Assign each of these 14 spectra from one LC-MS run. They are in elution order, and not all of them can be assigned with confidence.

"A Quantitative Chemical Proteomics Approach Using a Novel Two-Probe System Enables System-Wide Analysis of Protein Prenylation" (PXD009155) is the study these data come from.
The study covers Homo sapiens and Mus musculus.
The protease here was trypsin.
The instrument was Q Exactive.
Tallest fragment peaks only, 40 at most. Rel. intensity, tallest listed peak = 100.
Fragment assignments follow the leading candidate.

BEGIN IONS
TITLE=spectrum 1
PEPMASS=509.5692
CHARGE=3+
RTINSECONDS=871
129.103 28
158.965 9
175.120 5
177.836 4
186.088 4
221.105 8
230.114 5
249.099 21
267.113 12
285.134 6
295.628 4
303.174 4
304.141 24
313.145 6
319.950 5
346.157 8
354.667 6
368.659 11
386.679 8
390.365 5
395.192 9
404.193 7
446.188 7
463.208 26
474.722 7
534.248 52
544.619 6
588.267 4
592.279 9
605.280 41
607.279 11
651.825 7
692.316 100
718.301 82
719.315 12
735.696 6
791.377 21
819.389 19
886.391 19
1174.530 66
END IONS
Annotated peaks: {"y6": 692.316, "b6-H2O": 718.301, "y4": 534.248, "y5": 605.280, "y3": 463.208, "y7": 791.377, "b2-H2O": 249.099, "b2": 267.113, "b6^2": 368.659, "y3-NH3": 446.188, "internal HF": 285.134, "y1": 175.120, "internal SAA": 230.114, "b5-H2O^2": 295.628, "y5-NH3": 588.267, "y2": 303.174, "internal GQ": 186.088}
Peptide call: EHFHGQVSAAC(cam)QR - confident, 99%
Modified residues: carbamidomethylation on C11
Precursor error: +0.9 ppm
Share of listed intensity explained: 58%

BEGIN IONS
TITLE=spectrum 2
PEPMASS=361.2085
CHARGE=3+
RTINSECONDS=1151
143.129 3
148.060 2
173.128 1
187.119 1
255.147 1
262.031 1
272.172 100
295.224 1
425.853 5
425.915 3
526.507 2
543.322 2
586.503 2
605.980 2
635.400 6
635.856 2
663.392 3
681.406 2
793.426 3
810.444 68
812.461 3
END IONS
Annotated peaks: none
Peptide call: not identified

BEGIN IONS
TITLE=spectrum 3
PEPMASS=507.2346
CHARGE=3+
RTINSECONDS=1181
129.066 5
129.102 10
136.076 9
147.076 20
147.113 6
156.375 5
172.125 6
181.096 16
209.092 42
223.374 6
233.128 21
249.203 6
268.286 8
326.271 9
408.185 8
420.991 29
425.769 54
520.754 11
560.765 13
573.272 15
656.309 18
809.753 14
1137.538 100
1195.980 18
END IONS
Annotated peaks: {"y9": 1137.538, "b2": 209.092, "y11^2": 656.309, "a2": 181.096, "y9-NH3^2": 560.765, "y8^2": 520.754, "y1-H2O": 129.102, "Y immonium": 136.076, "y1": 147.113}
Peptide call: (pyro)-QPSSPYEDKDKDK - fairly confident, 90%
Modified residues: cyclisation to pyroglutamate on the N-terminus
Precursor error: -1.2 ppm
Share of listed intensity explained: 50%

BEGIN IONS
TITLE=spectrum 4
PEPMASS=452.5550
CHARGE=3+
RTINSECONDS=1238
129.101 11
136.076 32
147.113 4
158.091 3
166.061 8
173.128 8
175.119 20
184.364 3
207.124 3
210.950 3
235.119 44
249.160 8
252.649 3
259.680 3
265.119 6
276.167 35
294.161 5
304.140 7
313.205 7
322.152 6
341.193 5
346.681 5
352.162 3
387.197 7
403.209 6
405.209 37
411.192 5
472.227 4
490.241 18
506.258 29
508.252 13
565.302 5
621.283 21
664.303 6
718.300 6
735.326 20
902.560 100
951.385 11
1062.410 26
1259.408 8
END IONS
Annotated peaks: none
Peptide call: unassigned

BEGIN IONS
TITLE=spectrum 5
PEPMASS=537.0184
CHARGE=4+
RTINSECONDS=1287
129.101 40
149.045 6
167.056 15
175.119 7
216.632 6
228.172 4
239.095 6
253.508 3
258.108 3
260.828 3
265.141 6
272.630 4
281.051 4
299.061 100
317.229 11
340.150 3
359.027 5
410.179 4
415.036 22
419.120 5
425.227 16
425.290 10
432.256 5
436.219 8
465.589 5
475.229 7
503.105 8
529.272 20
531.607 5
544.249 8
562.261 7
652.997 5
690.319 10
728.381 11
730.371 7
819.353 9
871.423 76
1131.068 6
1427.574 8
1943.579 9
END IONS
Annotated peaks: {"y8": 871.423, "y4": 529.272, "y13^2": 728.381, "b7": 690.319, "b8": 819.353, "b6-H2O": 544.249, "y8^2": 436.219, "y1": 175.119, "b6": 562.261, "b5": 475.229, "y4^2": 265.141, "b8^2": 410.179, "b6-H2O^2": 272.630}
Peptide call: SRSGSSQELDVKPSASPQER - fairly confident, 90%
Modified residues: none
Precursor error: -0.6 ppm
Share of listed intensity explained: 36%

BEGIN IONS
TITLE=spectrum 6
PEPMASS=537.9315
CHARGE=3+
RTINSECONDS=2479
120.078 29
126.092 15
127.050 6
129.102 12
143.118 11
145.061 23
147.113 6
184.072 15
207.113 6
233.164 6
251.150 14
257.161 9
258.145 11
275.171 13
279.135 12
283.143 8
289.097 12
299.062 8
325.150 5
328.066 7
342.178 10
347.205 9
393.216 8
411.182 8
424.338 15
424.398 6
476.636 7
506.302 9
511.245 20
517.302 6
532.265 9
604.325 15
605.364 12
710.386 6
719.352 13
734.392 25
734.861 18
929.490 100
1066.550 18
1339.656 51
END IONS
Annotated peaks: {"y8": 929.490, "y11": 1339.656, "b2": 145.061, "y9": 1066.550, "y5": 604.325, "b3-H2O": 184.072, "internal LH": 251.150, "y2": 275.171, "y6": 719.352, "y1-H2O": 129.102, "internal GAC(cam)": 289.097, "y2-NH3": 258.145, "y2-H2O": 257.161, "parent-NH3^3": 532.265, "internal C(cam)LH": 411.182, "b2-H2O": 127.050, "y1": 147.113, "y4": 517.302}
Peptide call: GSGAC(cam)LHPLDSLEQK - confident, 99%
Modified residues: carbamidomethylation on C5
Precursor error: +0.3 ppm
Share of listed intensity explained: 58%

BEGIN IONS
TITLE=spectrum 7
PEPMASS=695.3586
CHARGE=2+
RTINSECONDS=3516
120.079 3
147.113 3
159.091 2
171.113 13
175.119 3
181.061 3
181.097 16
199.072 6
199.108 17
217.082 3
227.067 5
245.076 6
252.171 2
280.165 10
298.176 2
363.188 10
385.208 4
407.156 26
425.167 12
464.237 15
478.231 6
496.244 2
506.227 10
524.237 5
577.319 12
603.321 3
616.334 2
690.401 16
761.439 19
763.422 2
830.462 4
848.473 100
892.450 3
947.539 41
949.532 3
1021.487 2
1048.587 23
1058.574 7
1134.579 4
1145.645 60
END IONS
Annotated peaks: {"y8": 848.473, "y11": 1145.645, "y9": 947.539, "y10": 1048.587, "y7": 761.439, "internal PT": 199.108, "internal PT-H2O": 181.097, "y6": 690.401, "y4": 464.237, "internal PT-CO": 171.113, "y5": 577.319, "b4-H2O": 425.167, "internal PTV-H2O": 280.165, "y3": 363.188, "b2": 245.076, "b2-H2O": 227.067, "b5-H2O": 524.237, "internal PTVS": 385.208, "y8-H2O": 830.462, "y1": 147.113, "a2": 217.082, "internal PTV": 298.176}
Peptide call: EDPTVSALLTSEK - confident, 99%
Modified residues: none
Precursor error: -0.6 ppm
Share of listed intensity explained: 82%

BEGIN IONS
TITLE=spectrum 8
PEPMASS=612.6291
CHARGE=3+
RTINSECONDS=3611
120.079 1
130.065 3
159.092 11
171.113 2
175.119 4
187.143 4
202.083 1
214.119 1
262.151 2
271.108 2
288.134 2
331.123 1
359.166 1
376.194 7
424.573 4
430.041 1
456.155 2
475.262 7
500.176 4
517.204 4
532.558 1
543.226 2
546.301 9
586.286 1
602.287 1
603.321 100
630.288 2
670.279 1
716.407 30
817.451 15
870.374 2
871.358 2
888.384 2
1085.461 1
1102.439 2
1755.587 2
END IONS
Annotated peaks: {"y6": 603.321, "y7": 716.407, "y8": 817.451, "W immonium": 159.092, "y5": 546.301, "y4": 475.262, "y3": 376.194, "b4-NH3": 500.176, "y1": 175.119, "b4": 517.204, "b8": 888.384, "b2": 288.134, "y2": 262.151, "b5": 630.288, "b8-H2O": 870.374, "internal LG": 171.113, "b8-NH3": 871.358, "y3-NH3": 359.166, "internal TND": 331.123, "internal VN": 214.119, "b6-NH3": 670.279, "internal SN": 202.083}
Peptide call: WTNDLGSNMTIGAVNSR - confident, 99%
Modified residues: none
Precursor error: +1.2 ppm
Share of listed intensity explained: 89%

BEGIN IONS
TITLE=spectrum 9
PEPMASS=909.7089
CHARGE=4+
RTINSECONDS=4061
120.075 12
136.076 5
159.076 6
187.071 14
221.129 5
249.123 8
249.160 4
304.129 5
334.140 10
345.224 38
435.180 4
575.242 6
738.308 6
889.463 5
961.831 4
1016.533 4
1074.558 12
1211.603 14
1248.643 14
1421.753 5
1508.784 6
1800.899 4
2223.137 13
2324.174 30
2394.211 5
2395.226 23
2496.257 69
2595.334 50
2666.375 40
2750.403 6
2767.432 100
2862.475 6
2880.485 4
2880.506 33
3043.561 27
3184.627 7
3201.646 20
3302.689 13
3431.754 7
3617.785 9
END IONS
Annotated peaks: none
Peptide call: no reliable match

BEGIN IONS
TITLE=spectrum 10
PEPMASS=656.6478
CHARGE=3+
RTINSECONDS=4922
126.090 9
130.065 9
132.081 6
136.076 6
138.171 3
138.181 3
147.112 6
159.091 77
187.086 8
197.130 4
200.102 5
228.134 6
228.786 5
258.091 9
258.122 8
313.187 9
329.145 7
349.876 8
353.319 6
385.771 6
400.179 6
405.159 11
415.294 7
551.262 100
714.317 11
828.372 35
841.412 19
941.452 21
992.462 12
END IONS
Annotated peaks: {"y4": 551.262, "W immonium": 159.091, "y6": 828.372, "y7": 941.452, "b8": 841.412, "y5": 714.317, "internal PC(cam)F": 405.159, "b3": 313.187, "internal PC(cam)": 258.091, "internal AW": 258.122, "internal AQE": 329.145, "internal AQEA": 400.179, "Y immonium": 136.076, "internal LN": 228.134, "y1": 147.112, "internal AQ": 200.102}
Peptide call: QLAQEAEAWLNYPC(cam)FK - fairly confident, 90%
Modified residues: carbamidomethylation on C14
Precursor error: -1.6 ppm
Share of listed intensity explained: 79%

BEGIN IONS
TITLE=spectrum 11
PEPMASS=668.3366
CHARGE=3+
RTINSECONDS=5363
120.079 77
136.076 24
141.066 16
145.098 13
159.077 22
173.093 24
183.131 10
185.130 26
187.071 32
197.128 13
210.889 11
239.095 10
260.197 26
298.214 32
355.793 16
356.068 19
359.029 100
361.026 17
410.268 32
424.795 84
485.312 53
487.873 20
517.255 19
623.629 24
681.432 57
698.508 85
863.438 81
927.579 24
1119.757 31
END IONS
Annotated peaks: none
Peptide call: no confident match

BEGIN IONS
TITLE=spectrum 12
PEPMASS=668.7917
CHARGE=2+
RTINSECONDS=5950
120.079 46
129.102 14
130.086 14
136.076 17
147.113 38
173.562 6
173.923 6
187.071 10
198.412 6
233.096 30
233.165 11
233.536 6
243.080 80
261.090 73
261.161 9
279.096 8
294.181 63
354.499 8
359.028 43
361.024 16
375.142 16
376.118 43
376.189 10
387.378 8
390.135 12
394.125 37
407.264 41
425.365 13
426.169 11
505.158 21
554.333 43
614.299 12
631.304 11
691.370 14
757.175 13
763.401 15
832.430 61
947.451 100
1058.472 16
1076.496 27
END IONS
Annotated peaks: {"y7": 947.451, "b2-H2O": 243.080, "b2": 261.090, "y2": 294.181, "y6": 832.430, "F immonium": 120.079, "internal MED": 376.118, "y4": 554.333, "y3": 407.264, "y1": 147.113, "internal DYD": 394.125, "a2": 233.096, "y8": 1076.496, "b4": 505.158, "Y immonium": 136.076, "y8-H2O": 1058.472, "y1-H2O": 129.102, "y1-NH3": 130.086, "b3": 390.135, "internal YDF": 426.169, "internal FL-CO": 233.165, "internal DFL": 376.189, "internal FL": 261.161, "internal DY": 279.096}
Peptide call: (ac)-SMEDYDFLFK - confident, 99%
Modified residues: acetylation on the N-terminus
Precursor error: -0.3 ppm
Share of listed intensity explained: 80%

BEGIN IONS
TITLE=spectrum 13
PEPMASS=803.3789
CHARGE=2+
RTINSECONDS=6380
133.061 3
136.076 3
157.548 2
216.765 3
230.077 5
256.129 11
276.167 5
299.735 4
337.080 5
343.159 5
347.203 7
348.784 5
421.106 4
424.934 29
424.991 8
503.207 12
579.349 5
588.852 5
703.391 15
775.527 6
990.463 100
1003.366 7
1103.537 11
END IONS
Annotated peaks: none
Peptide call: no confident match

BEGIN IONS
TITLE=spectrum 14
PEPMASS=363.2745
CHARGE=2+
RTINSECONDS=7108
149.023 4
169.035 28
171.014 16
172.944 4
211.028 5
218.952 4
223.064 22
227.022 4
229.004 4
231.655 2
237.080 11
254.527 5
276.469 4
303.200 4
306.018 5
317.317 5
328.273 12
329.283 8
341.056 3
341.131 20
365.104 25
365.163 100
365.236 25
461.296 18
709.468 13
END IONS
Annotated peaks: none
Peptide call: unknown